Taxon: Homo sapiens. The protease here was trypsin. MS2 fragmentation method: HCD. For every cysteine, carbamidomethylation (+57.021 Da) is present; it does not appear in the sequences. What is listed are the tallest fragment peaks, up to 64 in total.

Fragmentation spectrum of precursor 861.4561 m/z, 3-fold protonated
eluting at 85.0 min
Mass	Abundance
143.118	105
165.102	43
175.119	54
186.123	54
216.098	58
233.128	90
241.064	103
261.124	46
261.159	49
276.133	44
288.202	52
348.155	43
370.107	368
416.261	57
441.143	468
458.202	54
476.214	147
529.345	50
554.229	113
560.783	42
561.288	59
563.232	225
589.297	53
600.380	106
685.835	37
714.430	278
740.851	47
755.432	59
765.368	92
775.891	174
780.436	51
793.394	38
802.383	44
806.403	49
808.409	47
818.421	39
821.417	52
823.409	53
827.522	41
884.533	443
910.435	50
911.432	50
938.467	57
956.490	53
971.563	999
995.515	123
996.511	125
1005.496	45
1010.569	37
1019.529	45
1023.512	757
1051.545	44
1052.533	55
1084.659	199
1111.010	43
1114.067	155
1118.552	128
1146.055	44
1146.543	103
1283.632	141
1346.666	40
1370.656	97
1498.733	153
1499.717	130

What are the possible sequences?
TTETYRASLPYSQISGLNALQLR
Est. probability: 98%

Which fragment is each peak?
175.119 -> y1, 288.202 -> y2, 416.261 -> y3, 529.345 -> y4, 600.380 -> y5, 714.430 -> y6, 827.522 -> y7, 884.533 -> y8, 971.563 -> y9, 1084.659 -> y10, 780.436 -> y14++, 823.409 -> b7, 910.435 -> b8, 1023.512 -> b9, 560.783 -> b10++, 1283.632 -> b11, 1370.656 -> b12, 685.835 -> b12++, 1498.733 -> b13, 806.403 -> b14++, 1005.496 -> b9-H2O, 740.851 -> b13-H2O++, 995.515 -> a9, 216.098 -> int(SQ), 233.128 -> int(PY-CO), 261.124 -> int(PY), 348.155 -> int(PYS), 476.214 -> int(PYSQ), 589.297 -> int(PYSQI), 911.432 -> b8 M+1, 996.511 -> a9 M+1

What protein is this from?
GPI-anchor transamidase component PIGS (PIGS, Q96S52), residues 38 to 60.